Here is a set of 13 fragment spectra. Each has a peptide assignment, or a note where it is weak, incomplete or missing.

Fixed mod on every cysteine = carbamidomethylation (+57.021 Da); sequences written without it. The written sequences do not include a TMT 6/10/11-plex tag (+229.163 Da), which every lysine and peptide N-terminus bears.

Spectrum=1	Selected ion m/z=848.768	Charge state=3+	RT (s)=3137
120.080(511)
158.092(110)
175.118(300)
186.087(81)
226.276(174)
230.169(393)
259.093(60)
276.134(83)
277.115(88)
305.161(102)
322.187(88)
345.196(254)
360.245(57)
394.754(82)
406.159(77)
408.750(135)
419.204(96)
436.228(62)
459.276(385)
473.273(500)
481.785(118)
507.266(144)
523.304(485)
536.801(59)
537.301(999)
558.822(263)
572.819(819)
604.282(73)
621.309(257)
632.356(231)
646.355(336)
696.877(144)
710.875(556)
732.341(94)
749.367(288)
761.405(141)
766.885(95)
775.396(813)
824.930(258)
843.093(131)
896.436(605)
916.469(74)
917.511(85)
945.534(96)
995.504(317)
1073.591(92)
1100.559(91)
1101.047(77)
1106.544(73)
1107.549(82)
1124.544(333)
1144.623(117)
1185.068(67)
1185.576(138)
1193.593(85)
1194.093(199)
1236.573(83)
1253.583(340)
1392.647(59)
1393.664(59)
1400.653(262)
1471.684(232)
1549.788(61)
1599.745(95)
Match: DKNEQAFEEVFQNANFR - 99%
Peak labels: F immonium at 120.08, y1-NH3 at 158.09, y1 at 175.12, internal-NA at 186.09, intact tag at 230.17, internal-EE at 259.09, internal-FQ at 276.13, internal-FE at 277.12, y2-NH3 at 305.16, y2 at 322.19, b1 at 345.20, internal-FEE at 406.16, b3(2+) at 408.75, y3-NH3 at 419.20, y3 at 436.23, b4(2+) at 473.27, y4 at 507.27, b5(2+) at 537.30, b6(2+) at 572.82, y5-NH3 at 604.28, y5 at 621.31, b7(2+) at 646.36, b8(2+) at 710.88, y6-NH3 at 732.34, y6 at 749.37, b9-NH3(2+) at 766.89, b9(2+) at 775.40, b10(2+) at 824.93, parent-NH3(3+) at 843.09, y7 at 896.44, b4 at 945.53, y8 at 995.50, b5 at 1073.59, y16(2+) at 1100.56, y9-H2O at 1106.54, y9-H2O iso1 at 1107.55, y9 at 1124.54, b6 at 1144.62, b16(2+) at 1185.58, y10-NH3 at 1236.57, y10 at 1253.58, y11 at 1400.65, y12 at 1471.68, b9 at 1549.79, y13 at 1599.75

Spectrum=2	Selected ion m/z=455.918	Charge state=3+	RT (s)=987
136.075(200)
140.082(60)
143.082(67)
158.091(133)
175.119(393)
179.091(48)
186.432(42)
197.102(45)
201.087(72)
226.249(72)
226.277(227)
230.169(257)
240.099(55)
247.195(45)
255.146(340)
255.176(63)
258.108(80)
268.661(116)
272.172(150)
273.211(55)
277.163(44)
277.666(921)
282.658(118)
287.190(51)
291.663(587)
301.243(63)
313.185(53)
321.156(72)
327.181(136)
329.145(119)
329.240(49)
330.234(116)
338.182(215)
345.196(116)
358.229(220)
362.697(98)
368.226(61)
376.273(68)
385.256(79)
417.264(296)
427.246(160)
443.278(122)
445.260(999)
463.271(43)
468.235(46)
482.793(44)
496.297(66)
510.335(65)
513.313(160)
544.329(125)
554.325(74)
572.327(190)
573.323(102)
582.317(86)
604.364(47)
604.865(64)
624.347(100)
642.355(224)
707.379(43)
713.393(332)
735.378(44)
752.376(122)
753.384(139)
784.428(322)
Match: GASHAAEQLPR - 99%
Peak labels: internal-AA at 143.08, y1-NH3 at 158.09, y1 at 175.12, internal-AE at 201.09, intact tag at 230.17, internal-EQ-H2O at 240.10, y2-NH3 at 255.15, internal-EQ at 258.11, y2 at 272.17, b4-H2O(2+) at 282.66, b1 at 287.19, b4(2+) at 291.66, b5(2+) at 327.18, internal-AEQ at 329.15, a2 at 330.23, b2 at 358.23, b6(2+) at 362.70, y3-NH3 at 368.23, y3 at 385.26, a3 at 417.26, b3-H2O at 427.25, b3 at 445.26, y4 at 513.31, a4 at 554.33, b4 at 582.32, y5-H2O at 624.35, y5 at 642.36, y6 at 713.39, y7 at 784.43

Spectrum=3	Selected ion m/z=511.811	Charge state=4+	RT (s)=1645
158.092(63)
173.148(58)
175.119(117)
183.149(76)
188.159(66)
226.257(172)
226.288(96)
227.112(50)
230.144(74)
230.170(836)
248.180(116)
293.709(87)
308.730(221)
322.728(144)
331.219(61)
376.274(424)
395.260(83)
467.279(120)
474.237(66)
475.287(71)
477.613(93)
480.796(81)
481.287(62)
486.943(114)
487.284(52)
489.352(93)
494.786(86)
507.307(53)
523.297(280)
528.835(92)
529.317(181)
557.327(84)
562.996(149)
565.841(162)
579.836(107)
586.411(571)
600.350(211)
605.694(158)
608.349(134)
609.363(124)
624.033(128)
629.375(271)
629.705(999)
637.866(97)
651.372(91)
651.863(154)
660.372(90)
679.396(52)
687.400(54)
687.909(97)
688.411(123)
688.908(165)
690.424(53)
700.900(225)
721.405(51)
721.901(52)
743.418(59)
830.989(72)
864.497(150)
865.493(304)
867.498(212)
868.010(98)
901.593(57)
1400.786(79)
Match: GKPSCGLGSRPIK - 99%
Peak labels: intact tag at 230.17, y4(3+) at 248.18, y3(2+) at 293.71, b2(2+) at 322.73, y1 at 376.27, b10(3+) at 486.94, y2 at 489.35, b5(2+) at 494.79, parent-H2O(4+) at 507.31, b6(2+) at 523.30, y8(2+) at 528.84, b7(2+) at 579.84, y3 at 586.41, y9-NH3(2+) at 600.35, b8(2+) at 608.35, b9(2+) at 651.86, y11(2+) at 700.90, b10-NH3(2+) at 721.41, b10-NH3(2+) iso1 at 721.90, y11 at 1400.79

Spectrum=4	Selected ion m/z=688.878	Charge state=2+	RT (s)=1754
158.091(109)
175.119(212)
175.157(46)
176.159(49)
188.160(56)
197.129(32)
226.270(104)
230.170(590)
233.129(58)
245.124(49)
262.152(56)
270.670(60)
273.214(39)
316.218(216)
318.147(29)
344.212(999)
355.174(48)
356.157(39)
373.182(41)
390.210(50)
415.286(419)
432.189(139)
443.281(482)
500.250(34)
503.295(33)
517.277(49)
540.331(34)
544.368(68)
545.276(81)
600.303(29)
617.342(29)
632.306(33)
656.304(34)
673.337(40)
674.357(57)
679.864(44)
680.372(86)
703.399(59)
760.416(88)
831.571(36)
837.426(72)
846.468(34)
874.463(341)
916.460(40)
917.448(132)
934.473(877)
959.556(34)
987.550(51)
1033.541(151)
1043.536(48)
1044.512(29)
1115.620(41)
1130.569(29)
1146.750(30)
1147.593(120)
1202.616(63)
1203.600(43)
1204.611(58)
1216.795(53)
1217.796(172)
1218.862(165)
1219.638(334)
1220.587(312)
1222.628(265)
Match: NVPYGNIQSR - 99%
Peak labels: y1-NH3 at 158.09, y1 at 175.12, internal-VP at 197.13, intact tag at 230.17, y2-NH3 at 245.12, y2 at 262.15, a1 at 316.22, internal-PYG at 318.15, b1 at 344.21, y3-NH3 at 373.18, y3 at 390.21, a2 at 415.29, internal-PYGN at 432.19, b2 at 443.28, y4 at 503.30, y9(2+) at 517.28, b3 at 540.33, internal-PYGNI at 545.28, y5-NH3 at 600.30, y5 at 617.34, y6 at 674.36, parent-H2O(2+) at 679.86, parent-NH3(2+) at 680.37, b4 at 703.40, b5 at 760.42, y7 at 837.43, a6 at 846.47, b6 at 874.46, y8-H2O at 916.46, y8-NH3 at 917.45, y8 at 934.47, a7 at 959.56, b7 at 987.55, y9 at 1033.54, b8 at 1115.62

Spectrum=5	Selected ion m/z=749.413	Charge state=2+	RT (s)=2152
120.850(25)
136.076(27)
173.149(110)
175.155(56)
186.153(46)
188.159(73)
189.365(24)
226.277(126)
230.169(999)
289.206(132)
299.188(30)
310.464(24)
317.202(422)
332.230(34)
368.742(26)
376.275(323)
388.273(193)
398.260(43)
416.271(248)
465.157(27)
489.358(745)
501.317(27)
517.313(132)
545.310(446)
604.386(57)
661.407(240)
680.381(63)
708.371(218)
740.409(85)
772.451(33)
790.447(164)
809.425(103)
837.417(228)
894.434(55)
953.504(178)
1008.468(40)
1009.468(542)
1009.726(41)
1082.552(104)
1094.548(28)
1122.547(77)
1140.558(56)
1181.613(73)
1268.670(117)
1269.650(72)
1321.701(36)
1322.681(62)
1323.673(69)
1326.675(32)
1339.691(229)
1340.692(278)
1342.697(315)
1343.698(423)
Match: SVEYEGDLK - 99%
Peak labels: Y immonium at 136.08, intact tag at 230.17, a1 at 289.21, b1 at 317.20, y1 at 376.28, a2 at 388.27, b2-H2O at 398.26, b2 at 416.27, internal-YEGD at 465.16, y2 at 489.36, a3 at 517.31, b3 at 545.31, y3 at 604.39, y4 at 661.41, a4 at 680.38, b4 at 708.37, parent-H2O(2+) at 740.41, y5 at 790.45, a5 at 809.43, b5 at 837.42, b6 at 894.43, y6 at 953.50, b7 at 1009.47, y7 at 1082.55, a8 at 1094.55, b8 at 1122.55, y8 at 1181.61

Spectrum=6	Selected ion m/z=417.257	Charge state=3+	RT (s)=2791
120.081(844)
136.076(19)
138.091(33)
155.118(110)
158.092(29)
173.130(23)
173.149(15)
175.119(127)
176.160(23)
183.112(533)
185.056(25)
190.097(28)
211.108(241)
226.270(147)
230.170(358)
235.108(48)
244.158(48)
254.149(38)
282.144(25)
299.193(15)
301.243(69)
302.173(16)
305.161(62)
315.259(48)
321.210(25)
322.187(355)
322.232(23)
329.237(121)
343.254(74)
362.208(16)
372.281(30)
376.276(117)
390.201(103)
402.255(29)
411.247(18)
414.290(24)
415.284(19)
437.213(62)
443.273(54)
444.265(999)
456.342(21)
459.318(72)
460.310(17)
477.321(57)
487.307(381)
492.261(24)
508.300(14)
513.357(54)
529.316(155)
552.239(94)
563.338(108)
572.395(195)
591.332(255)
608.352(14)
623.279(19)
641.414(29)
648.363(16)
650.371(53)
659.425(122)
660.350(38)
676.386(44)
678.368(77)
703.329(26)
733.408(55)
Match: FDVSPVK - 80%
Peak labels: F immonium at 120.08, intact tag at 230.17, y4-H2O(2+) at 321.21, y1 at 376.28, parent-H2O(3+) at 411.25, b2 at 492.26, a3 at 563.34, y3 at 572.40, b3 at 591.33, y4-H2O at 641.41, a4 at 650.37, y4 at 659.43, b4-H2O at 660.35, b4 at 678.37

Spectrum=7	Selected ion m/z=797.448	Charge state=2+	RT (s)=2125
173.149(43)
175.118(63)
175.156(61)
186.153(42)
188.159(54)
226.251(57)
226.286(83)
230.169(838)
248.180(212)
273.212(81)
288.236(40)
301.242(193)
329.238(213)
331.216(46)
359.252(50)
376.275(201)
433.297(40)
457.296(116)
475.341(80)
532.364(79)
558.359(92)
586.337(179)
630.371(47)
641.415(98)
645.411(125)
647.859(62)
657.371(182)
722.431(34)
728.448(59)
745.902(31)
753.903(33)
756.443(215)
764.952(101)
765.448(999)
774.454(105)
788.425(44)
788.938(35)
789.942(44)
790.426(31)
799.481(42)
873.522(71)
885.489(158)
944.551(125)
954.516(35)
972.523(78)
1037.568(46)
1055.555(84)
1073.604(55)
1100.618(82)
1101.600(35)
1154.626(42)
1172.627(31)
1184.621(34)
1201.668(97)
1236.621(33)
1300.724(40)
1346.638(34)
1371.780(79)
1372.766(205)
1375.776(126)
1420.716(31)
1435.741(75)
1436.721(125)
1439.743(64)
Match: VQEAVESM(ox)VK - 99%
Peak labels: intact tag at 230.17, a1 at 301.24, b1 at 329.24, y1-NH3 at 359.25, y1 at 376.28, b2 at 457.30, y2 at 475.34, b3 at 586.34, y4-CH4SO at 645.41, b4 at 657.37, a5 at 728.45, b5 at 756.44, parent-CH4SO(2+) at 765.45, y5-CH4SO at 774.45, parent-NH3(2+) at 788.94, y6-CH4SO at 873.52, b6 at 885.49, b7-H2O at 954.52, b7 at 972.52, b8-CH4SO at 1055.56, y8-CH4SO at 1073.60, b9-CH4SO at 1154.63

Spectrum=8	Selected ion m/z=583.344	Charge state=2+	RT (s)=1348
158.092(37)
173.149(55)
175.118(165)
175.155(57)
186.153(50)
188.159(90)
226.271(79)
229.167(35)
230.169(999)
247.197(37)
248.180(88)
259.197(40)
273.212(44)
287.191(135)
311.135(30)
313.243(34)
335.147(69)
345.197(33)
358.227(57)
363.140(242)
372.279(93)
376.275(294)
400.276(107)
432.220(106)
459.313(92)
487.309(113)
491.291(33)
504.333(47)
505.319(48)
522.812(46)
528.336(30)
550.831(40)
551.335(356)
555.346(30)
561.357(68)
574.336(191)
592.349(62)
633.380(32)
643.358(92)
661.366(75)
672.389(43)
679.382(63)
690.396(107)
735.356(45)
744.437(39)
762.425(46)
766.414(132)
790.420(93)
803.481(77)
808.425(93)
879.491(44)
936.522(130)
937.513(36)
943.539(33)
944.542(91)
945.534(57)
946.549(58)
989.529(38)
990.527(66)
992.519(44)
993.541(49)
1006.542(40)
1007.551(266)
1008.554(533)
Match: GLSSSEK - 99%
Peak labels: intact tag at 230.17, a1 at 259.20, b1 at 287.19, a2 at 372.28, y1 at 376.28, b2 at 400.28, a3 at 459.31, b3 at 487.31, y2 at 505.32, b4 at 574.34, y3 at 592.35, a5 at 633.38, b5-H2O at 643.36, b5 at 661.37, y4 at 679.38, y5 at 766.41, b6 at 790.42, y6 at 879.49

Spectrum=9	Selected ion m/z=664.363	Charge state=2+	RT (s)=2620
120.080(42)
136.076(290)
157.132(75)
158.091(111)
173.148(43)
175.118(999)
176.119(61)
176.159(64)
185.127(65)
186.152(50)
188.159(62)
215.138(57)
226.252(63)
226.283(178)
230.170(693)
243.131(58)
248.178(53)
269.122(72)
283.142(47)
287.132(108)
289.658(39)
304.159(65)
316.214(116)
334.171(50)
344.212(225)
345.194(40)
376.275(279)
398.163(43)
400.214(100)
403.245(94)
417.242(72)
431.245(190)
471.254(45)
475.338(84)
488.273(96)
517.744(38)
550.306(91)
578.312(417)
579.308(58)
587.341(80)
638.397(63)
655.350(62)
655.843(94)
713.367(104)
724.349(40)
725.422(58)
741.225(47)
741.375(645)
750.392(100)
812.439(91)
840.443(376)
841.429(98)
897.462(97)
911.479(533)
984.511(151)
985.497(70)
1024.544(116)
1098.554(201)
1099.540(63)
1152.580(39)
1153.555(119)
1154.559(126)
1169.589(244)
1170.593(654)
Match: NSFYVALER - 99%
Peak labels: F immonium at 120.08, Y immonium at 136.08, internal-AL-CO at 157.13, y1-NH3 at 158.09, y1 at 175.12, internal-AL at 185.13, intact tag at 230.17, y2-NH3 at 287.13, y2 at 304.16, a1 at 316.21, b1 at 344.21, y3-NH3 at 400.21, a2 at 403.25, y3 at 417.24, b2 at 431.25, y4-NH3 at 471.25, b3 at 578.31, parent-H2O(2+) at 655.35, parent-NH3(2+) at 655.84, b4-NH3 at 724.35, b4 at 741.38, b5 at 840.44, b6 at 911.48, y8 at 984.51

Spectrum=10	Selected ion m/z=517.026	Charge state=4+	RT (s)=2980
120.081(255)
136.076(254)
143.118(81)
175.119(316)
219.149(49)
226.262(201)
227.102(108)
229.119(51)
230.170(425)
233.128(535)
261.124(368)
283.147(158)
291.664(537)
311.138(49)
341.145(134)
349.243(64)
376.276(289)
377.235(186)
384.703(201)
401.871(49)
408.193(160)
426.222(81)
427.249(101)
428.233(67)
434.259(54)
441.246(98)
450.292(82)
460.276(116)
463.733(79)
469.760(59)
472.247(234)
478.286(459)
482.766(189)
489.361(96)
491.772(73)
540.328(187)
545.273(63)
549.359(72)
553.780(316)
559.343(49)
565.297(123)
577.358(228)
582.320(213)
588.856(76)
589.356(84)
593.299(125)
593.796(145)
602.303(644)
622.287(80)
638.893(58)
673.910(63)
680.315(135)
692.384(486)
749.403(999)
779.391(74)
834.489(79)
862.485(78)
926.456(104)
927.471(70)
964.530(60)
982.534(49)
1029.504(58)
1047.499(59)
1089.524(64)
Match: FTVDGIPYFVDHNRR - 99%
Peak labels: F immonium at 120.08, Y immonium at 136.08, y1 at 175.12, intact tag at 230.17, internal-PY-CO at 233.13, internal-PY at 261.12, y4(2+) at 291.66, internal-YF at 311.14, a1 at 349.24, b1 at 377.24, y9(3+) at 401.87, internal-PYF at 408.19, y3-H2O at 427.25, y3-NH3 at 428.23, a2 at 450.29, b2-H2O at 460.28, y7-NH3(2+) at 463.73, y7(2+) at 472.25, b2 at 478.29, a3 at 549.36, y8(2+) at 553.78, b3-H2O at 559.34, y4-NH3 at 565.30, b3 at 577.36, y4 at 582.32, y9-H2O(2+) at 593.30, y9-NH3(2+) at 593.80, y9(2+) at 602.30, internal-PYFVD at 622.29, y5-NH3 at 680.32, b4 at 692.38, b5 at 749.40, y6-NH3 at 779.39, a6 at 834.49, b6 at 862.49, y7-NH3 at 926.46, y8-NH3 at 1089.52

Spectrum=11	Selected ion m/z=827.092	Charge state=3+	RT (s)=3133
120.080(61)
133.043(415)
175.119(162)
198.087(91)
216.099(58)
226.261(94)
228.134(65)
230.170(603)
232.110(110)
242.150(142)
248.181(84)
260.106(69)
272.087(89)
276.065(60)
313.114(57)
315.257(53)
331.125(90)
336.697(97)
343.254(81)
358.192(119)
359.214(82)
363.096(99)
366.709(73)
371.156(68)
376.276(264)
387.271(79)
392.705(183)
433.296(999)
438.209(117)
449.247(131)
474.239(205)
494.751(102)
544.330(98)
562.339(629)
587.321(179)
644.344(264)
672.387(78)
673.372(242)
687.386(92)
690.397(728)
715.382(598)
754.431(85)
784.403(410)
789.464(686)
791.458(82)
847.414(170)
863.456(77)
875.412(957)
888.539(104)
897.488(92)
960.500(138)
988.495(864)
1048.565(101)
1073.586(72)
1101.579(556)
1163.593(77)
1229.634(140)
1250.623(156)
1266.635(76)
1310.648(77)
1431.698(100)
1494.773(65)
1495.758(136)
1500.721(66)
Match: EDLGACLLQSDCVVQEGK - 99%
Peak labels: C(cam) immonium at 133.04, internal-QS-H2O at 198.09, internal-QS at 216.10, internal-VQ at 228.13, intact tag at 230.17, internal-CV-CO at 232.11, internal-LQ at 242.15, internal-CV at 260.11, internal-DC at 276.07, internal-QSD-H2O at 313.11, internal-QSD at 331.13, y4-H2O(2+) at 336.70, b1 at 359.21, internal-SDC at 363.10, y1 at 376.28, y2 at 433.30, b2 at 474.24, y3-H2O at 544.33, y3 at 562.34, b3 at 587.32, b4 at 644.34, y4-H2O at 672.39, y4-NH3 at 673.37, a5 at 687.39, y4 at 690.40, b5 at 715.38, y5 at 789.46, a6 at 847.41, b6 at 875.41, y6 at 888.54, a7 at 960.50, b7 at 988.50, y7 at 1048.57, a8 at 1073.59, b8 at 1101.58, y8 at 1163.59, b9 at 1229.63, y9 at 1250.62, b11 at 1431.70

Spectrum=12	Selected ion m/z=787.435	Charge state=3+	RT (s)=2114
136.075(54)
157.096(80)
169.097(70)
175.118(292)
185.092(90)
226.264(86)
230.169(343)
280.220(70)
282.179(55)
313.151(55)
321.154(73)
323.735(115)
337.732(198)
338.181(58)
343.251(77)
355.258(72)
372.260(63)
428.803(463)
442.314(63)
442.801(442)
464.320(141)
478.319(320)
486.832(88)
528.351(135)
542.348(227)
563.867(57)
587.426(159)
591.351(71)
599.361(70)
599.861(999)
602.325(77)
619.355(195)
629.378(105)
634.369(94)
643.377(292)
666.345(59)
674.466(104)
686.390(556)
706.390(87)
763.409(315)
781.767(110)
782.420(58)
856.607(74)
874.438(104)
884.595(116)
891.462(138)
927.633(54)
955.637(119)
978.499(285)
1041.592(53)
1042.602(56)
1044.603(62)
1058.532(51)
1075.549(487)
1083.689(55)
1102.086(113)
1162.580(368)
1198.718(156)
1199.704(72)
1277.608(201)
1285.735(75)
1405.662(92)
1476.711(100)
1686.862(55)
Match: KSPLAQDSPSQGSPALYR - 99%
Peak labels: Y immonium at 136.08, internal-SP-CO at 157.10, internal-PA at 169.10, y1 at 175.12, internal-SP at 185.09, intact tag at 230.17, internal-PLA at 282.18, internal-PSQ at 313.15, y2-NH3 at 321.15, b2(2+) at 337.73, y2 at 338.18, b4(2+) at 442.80, b5(2+) at 478.32, b6(2+) at 542.35, b1 at 587.43, b7-NH3(2+) at 591.35, b7(2+) at 599.86, y5-NH3 at 602.33, y5 at 619.36, b8-H2O(2+) at 634.37, b8(2+) at 643.38, y6 at 706.39, y7 at 763.41, y8-NH3 at 874.44, b4 at 884.60, y8 at 891.46, a5 at 927.63, b5 at 955.64, y9 at 978.50, y10-NH3 at 1058.53, y10 at 1075.55, b6 at 1083.69, y11 at 1162.58, b7 at 1198.72, y12 at 1277.61, y13 at 1405.66, y14 at 1476.71

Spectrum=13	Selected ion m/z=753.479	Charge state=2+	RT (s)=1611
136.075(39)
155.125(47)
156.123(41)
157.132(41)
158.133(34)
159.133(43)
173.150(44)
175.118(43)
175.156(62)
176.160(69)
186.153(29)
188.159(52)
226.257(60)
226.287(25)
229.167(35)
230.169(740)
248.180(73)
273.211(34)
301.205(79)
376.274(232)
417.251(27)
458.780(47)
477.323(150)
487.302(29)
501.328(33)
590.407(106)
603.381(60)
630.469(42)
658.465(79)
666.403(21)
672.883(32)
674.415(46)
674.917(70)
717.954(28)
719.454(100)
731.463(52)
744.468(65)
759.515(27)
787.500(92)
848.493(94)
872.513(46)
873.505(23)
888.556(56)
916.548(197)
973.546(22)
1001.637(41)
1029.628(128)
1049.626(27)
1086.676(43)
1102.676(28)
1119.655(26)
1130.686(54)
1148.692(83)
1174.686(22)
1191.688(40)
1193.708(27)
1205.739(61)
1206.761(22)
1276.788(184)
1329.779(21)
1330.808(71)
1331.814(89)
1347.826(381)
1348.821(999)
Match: AKEEITK - 99%
Peak labels: intact tag at 230.17, a1 at 273.21, b1 at 301.21, y1 at 376.27, b4(2+) at 458.78, y2 at 477.32, y3 at 590.41, y6(2+) at 603.38, a2 at 630.47, b2 at 658.47, y4 at 719.45, parent-H2O(2+) at 744.47, a3 at 759.52, b3 at 787.50, y5 at 848.49, a4 at 888.56, b4 at 916.55, a5 at 1001.64, b5 at 1029.63, b6 at 1130.69, y6 at 1205.74

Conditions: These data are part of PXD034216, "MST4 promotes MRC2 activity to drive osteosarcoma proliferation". The specimen is from Homo sapiens. Cell pellets lysed in SDT buffer, FASP trypsin digestion, TMT 6-plex labelling, high-pH reverse-phase fractionation, nanoLC C18 separation, Orbitrap data-dependent top10 HCD acquisition in positive mode. The protein sample was treated with trypsin for digestion. For these measurements the instrument was Orbitrap Fusion and fragmentation was done by HCD.